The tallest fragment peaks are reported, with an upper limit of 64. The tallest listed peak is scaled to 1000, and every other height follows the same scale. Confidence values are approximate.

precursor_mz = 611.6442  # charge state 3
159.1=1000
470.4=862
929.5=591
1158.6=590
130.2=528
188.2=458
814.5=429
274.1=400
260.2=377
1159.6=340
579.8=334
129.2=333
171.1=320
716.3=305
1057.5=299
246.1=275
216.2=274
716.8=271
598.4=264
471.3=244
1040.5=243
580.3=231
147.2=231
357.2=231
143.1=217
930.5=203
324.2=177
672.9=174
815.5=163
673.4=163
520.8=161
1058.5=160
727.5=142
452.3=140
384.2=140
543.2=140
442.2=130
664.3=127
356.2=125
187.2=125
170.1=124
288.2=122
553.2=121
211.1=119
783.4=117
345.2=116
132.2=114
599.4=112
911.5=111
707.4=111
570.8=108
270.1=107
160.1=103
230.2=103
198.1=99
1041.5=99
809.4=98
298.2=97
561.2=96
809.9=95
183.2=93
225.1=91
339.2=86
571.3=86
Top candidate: NTWSWTQDSEKPILK [0.99]
Modifications: none
Molecular formula: C83H125N21O26
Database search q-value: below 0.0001
Protein match: Uncharacterized protein (Tery_1943, Q113X7)
Location: 216-230
Neutral mass: 1831.911 Da
Order not shown by the fragments: N1-T2
Matched peaks: y_1 147.2 | imm(W) 159.1 | y_3++ 187.2 | a_2 188.2 | b_2-H2O 198.1 | b_2 216.2 | y_2 260.2 | b_3-H2O 384.2 | y_4-H2O 452.3 | y_4 470.4 | y_4 13C 471.3 | y_10++ 579.8 | y_5 598.4 | y_5 13C 599.4 | y_11++ 672.9 | y_12-H2O++ 707.4 | y_12++ 716.3 | y_6 727.5 | y_13++ 809.4 | y_7 814.5 | y_7 13C 815.5 | y_8-H2O 911.5 | y_8 929.5 | y_8 13C 930.5 | y_9-NH3 1040.5 | y_9-NH3 13C 1041.5 | y_9 1057.5 | y_9 13C 1058.5 | y_10 1158.6 | y_10 13C 1159.6

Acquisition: Sample organism: Trichodesmium erythraeum IMS101. The sample: strain: IMS101. Proteolytic enzyme: trypsin. Recorded on Orbitrap Fusion. The fragment scans are low resolution (about ±0.5 m/z).